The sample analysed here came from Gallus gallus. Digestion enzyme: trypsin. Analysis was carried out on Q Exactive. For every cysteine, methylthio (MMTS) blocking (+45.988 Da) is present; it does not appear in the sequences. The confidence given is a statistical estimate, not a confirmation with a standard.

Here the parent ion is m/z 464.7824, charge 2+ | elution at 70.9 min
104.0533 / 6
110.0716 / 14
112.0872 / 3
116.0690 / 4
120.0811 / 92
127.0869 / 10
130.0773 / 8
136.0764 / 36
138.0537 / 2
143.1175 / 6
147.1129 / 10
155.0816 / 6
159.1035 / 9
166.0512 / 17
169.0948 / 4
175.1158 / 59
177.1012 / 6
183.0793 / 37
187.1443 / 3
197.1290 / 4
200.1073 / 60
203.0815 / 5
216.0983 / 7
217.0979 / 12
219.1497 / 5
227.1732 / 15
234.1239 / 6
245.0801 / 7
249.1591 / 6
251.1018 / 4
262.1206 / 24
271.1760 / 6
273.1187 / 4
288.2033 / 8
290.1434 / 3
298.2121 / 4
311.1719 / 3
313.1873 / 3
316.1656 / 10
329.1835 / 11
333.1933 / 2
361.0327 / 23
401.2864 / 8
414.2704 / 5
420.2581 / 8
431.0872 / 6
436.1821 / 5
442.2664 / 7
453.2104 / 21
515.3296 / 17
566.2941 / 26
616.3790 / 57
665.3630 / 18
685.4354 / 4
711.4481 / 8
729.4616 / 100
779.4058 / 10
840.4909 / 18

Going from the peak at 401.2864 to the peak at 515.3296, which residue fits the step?
Here the gap is 114.0432, a match for asparagine (N) with its residue mass of 114.0429.

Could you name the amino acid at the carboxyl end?
Arginine, R.

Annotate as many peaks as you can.
y2 +IR 288.2033 | y3 +L 401.2864 | y4 +N 515.3296 | y5 +T 616.3790 | y6 +L 729.4616 | b3 +AQL 313.1873 | y2-17 271.1760 | y6-18 711.4481 | y7-17 840.4909 | y7-18^2 420.2581 | b2-17 183.0793 | internal-LTN-18 311.1719 | internal-LTN 329.1835 | internal-LTNL 442.2664 | Imm-R-17 112.0872

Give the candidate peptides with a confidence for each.
AQLTNLIR - 99%

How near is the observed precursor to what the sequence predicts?
Error in ppm: +0.1 (calculated m/z 464.7824).

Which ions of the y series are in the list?
y2, y3, y4, y5 and y6.

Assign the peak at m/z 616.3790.
Identity of m/z 616.3790: y5 - the last 5 residues (TNLIR), charge 1+.